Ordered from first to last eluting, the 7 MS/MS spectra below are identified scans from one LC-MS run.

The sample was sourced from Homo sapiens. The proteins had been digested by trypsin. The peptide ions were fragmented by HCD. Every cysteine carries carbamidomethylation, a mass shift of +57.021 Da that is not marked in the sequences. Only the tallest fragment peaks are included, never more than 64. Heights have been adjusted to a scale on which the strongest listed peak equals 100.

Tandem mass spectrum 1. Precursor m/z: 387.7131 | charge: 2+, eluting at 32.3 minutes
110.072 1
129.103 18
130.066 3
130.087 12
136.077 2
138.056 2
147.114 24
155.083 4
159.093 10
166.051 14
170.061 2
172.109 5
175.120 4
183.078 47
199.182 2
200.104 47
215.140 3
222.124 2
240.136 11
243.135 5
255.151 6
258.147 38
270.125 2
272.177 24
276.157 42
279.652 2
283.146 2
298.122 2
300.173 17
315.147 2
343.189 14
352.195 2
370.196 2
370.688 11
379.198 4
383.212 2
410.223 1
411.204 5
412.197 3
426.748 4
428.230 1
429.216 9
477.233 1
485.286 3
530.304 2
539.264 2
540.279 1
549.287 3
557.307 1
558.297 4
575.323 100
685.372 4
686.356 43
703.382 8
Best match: AQWLEK (prob. 90%)
Modifications: none | Formula: C36H55N9O10 | Monoisotopic mass: 773.4072 Da | Backbone bonds with an ion: 4 of 5
Ions assigned:
147.114 → y1
276.157 → y2
575.323 → y4
703.382 → y5
352.195 → y5++
200.104 → b2
129.103 → y1-H2O
130.087 → y1-NH3
258.147 → y2-H2O
557.307 → y4-H2O
558.297 → y4-NH3
279.652 → y4-NH3++
685.372 → y5-H2O
686.356 → y5-NH3
343.189 → y5-H2O++
183.078 → b2-NH3
172.109 → a2
379.198 → prec-NH3++
215.140 → internal LE-CO
243.135 → internal LE
272.177 → internal WL-CO
300.173 → internal WL
315.147 → internal QW
411.204 → internal WLE-H2O
428.230 → internal QWL
429.216 → internal WLE
159.093 → imm. W

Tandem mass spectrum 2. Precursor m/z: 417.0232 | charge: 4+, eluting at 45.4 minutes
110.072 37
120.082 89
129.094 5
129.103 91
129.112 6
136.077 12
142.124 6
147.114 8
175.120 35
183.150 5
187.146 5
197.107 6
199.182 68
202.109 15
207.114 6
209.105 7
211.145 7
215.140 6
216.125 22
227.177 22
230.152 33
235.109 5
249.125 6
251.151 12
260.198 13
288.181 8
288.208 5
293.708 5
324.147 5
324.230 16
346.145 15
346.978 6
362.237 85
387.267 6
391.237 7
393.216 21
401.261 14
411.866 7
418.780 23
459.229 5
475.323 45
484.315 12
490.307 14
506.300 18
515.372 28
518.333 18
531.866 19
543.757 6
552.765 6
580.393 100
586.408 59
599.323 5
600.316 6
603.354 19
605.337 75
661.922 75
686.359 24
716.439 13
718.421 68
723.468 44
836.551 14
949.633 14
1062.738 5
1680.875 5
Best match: ITKYPLLLHAVLKR (prob. 99%)
Modifications: none | Formula: C80H137N21O17 | Monoisotopic mass: 1664.0501 Da | Backbone bonds with an ion: 10 of 13 | From protein: Pleckstrin homology domain-containing family G member 6 (PLEKHG6, Q3KR16) | Taxon: Homo sapiens
Ions assigned:
175.120 → y1
515.372 → y4
586.408 → y5
293.708 → y5++
723.468 → y6
362.237 → y6++
836.551 → y7
418.780 → y7++
949.633 → y8
475.323 → y8++
531.866 → y9++
580.393 → y10++
387.267 → y10+++
661.922 → y11++
484.315 → y12+++
215.140 → b2
506.300 → b4
603.354 → b5
716.439 → b6
187.146 → a2
183.150 → internal PL-CO
199.182 → internal LL-CO
209.105 → internal HA
211.145 → internal PL
227.177 → internal LL
230.152 → internal TK
251.151 → internal LH
324.230 → internal PLL
393.216 → internal TKY
110.072 → imm. H
136.077 → imm. Y

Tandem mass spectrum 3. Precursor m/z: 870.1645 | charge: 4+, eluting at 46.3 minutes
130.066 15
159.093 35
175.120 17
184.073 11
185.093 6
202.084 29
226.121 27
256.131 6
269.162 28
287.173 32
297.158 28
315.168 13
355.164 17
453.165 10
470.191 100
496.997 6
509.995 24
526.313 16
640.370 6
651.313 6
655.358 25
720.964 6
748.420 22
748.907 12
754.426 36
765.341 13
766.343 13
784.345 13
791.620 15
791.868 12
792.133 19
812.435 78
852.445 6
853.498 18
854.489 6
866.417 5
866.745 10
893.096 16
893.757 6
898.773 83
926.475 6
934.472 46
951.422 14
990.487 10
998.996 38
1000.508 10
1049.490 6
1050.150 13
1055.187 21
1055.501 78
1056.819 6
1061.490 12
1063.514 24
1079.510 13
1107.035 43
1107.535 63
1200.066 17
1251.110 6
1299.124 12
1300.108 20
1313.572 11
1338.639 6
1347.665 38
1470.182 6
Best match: GGSLPQEDPPTWSEEEDGASERGNVVVETLHR (prob. 99%)
Modifications: none | Formula: C146H225N43O56 | Monoisotopic mass: 3476.6080 Da | Backbone bonds with an ion: 16 of 31 | From protein: Pleckstrin homology domain-containing family G member 6 (PLEKHG6, Q3KR16) | Taxon: Homo sapiens
Ions assigned:
175.120 → y1
526.313 → y4
655.358 → y5
754.426 → y6
853.498 → y7
640.370 → y11++
812.435 → y15++
934.472 → y17++
998.996 → y18++
1063.514 → y19++
1107.035 → y20++
1200.066 → y21++
1299.124 → y23++
866.417 → y23+++
1347.665 → y24++
898.773 → y24+++
202.084 → b3
315.168 → b4
784.345 → b8
1079.510 → b11
990.487 → y18-NH3++
1338.639 → y24-H2O++
184.073 → b3-H2O
297.158 → b4-H2O
651.313 → b7-H2O
766.343 → b8-H2O
1061.490 → b11-H2O
287.173 → a4
226.121 → internal PQ
355.164 → internal PQE
470.191 → internal PQED
159.093 → imm. W
866.745 → y23+++ 13C
1107.535 → y20++ 13C

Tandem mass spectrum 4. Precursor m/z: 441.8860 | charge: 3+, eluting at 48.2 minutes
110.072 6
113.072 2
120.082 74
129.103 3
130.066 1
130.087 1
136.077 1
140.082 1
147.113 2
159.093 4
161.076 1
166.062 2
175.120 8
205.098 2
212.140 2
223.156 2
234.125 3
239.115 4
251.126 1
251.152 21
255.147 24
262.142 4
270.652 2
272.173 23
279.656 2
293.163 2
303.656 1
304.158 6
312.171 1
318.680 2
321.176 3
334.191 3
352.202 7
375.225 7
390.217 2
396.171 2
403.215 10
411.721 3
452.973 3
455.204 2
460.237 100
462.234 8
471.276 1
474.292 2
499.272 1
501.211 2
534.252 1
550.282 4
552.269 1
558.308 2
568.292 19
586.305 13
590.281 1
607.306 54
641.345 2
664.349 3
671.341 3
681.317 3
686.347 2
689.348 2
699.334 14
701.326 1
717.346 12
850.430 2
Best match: LHTFSMFGMPR (prob. 99%)
Modifications: none | Formula: C60H90N16O14S2 | Monoisotopic mass: 1322.6264 Da | Backbone bonds with an ion: 9 of 10 | From protein: Pleckstrin homology domain-containing family G member 6 (PLEKHG6, Q3KR16) | Taxon: Homo sapiens
Ions assigned:
175.120 → y1
272.173 → y2
403.215 → y3
460.237 → y4
607.306 → y5
304.158 → y5++
251.152 → b2
352.202 → b3
499.272 → b4
586.305 → b5
717.346 → b6
255.147 → y2-NH3
590.281 → y5-NH3
334.191 → b3-H2O
568.292 → b5-H2O
699.334 → b6-H2O
223.156 → a2
471.276 → a4
558.308 → a5
689.348 → a6
205.098 → internal FG
239.115 → internal HT
110.072 → imm. H
120.082 → imm. F

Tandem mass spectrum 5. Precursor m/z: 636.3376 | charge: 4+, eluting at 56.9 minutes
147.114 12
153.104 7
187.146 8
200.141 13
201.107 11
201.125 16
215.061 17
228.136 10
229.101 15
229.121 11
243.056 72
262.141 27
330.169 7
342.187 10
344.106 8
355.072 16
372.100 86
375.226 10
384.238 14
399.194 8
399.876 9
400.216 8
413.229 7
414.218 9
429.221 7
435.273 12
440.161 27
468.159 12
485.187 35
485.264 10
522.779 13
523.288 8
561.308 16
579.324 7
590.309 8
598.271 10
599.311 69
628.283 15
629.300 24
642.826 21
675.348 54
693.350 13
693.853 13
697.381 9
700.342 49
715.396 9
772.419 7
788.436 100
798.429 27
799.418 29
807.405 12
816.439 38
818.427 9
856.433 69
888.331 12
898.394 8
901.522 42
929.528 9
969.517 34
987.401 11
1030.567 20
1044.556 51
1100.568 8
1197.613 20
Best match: NLRPFSTLDLTSPMLGVASEHTR (prob. 99%)
Modifications: none | Formula: C110H180N32O35S | Monoisotopic mass: 2541.3010 Da | Backbone bonds with an ion: 16 of 22 | From protein: Pleckstrin homology domain-containing family G member 6 (PLEKHG6, Q3KR16) | Taxon: Homo sapiens
Ions assigned:
413.229 → y3
629.300 → y5
700.342 → y6
799.418 → y7
856.433 → y8
969.517 → y9
485.264 → y9++
1100.568 → y10
1197.613 → y11
599.311 → y11++
399.876 → y11+++
642.826 → y12++
693.350 → y13++
807.405 → y15++
228.136 → b2
384.238 → b3
715.396 → b6
816.439 → b7
929.528 → b8
1044.556 → b9
522.779 → b9++
579.324 → b10++
590.309 → y11-H2O++
697.381 → b6-H2O
798.429 → b7-H2O
200.141 → a2
201.107 → internal PM-CO
201.125 → internal LD-CO
229.101 → internal PM
229.121 → internal LD
330.169 → internal TLD
342.187 → internal PML
429.221 → internal SPML
693.853 → y13++ 13C

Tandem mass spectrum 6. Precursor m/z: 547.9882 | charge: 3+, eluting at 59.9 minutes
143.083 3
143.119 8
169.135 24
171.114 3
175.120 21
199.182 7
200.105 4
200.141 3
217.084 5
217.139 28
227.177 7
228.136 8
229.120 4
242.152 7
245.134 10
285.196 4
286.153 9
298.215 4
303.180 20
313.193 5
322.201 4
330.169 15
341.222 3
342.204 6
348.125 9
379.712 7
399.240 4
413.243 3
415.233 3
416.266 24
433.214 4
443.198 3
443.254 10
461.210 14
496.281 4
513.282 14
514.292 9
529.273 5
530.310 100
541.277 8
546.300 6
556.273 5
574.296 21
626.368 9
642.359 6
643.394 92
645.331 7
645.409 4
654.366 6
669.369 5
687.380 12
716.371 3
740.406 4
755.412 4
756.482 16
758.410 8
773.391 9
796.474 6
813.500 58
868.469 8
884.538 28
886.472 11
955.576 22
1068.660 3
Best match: IMTDLLAAGLLNLQR (prob. 99%)
Modifications: none | Formula: C72H128N20O21S | Monoisotopic mass: 1640.9284 Da | Backbone bonds with an ion: 12 of 14 | From protein: Pleckstrin homology domain-containing family G member 6 (PLEKHG6, Q3KR16) | Taxon: Homo sapiens
Ions assigned:
175.120 → y1
303.180 → y2
416.266 → y3
530.310 → y4
643.394 → y5
322.201 → y5++
756.482 → y6
813.500 → y7
884.538 → y8
955.576 → y9
1068.660 → y10
245.134 → b2
461.210 → b4
574.296 → b5
687.380 → b6
886.472 → b9
286.153 → y2-NH3
399.240 → y3-NH3
513.282 → y4-NH3
626.368 → y5-NH3
796.474 → y7-NH3
443.198 → b4-H2O
669.369 → b6-H2O
740.406 → b7-H2O
868.469 → b9-H2O
217.139 → a2
433.214 → a4
546.300 → a5
143.083 → internal AA
143.119 → internal GL-CO
171.114 → internal GL
199.182 → internal LL-CO
200.105 → internal AAG
200.141 → internal LN-CO
217.084 → internal TD
227.177 → internal LL
228.136 → internal LN
229.120 → internal DL
242.152 → internal LQ
298.215 → internal LLA
330.169 → internal TDL
341.222 → internal LLN
342.204 → internal DLL
348.125 → internal MTD
413.243 → internal DLLA
443.254 → internal TDLL

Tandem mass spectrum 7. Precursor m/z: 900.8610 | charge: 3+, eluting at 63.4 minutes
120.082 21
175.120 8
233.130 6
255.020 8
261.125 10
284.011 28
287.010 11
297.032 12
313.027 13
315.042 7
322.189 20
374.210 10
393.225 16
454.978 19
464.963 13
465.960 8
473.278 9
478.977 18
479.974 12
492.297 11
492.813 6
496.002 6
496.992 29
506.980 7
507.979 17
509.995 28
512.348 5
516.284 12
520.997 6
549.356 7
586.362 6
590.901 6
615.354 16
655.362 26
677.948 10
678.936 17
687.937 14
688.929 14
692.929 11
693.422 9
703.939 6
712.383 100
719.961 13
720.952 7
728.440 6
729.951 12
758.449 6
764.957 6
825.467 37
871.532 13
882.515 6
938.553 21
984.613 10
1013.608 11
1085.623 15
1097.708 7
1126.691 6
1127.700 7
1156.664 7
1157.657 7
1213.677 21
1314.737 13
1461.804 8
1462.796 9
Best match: AAPYLVLTALLIFTGAFLLGYVAFR (prob. 99%)
Modifications: none | Formula: C135H206N28O30 | Monoisotopic mass: 2699.5455 Da | Backbone bonds with an ion: 18 of 24 | From protein: Transferrin receptor protein 2 (TFR2, Q9UP52) | Taxon: Homo sapiens
Ions assigned:
175.120 → y1
322.189 → y2
393.225 → y3
492.297 → y4
655.362 → y5
712.383 → y6
825.467 → y7
938.553 → y8
1085.623 → y9
1156.664 → y10
1213.677 → y11
1314.737 → y12
1461.804 → y13
516.284 → b5
615.354 → b6
728.440 → b7
1013.608 → b10
1126.691 → b11
882.515 → b9-H2O
233.130 → internal PY-CO
261.125 → internal PY
374.210 → internal PYL
473.278 → internal PYLV
586.362 → internal PYLVL
120.082 → imm. F
1127.700 → b11 13C
1462.796 → y13 13C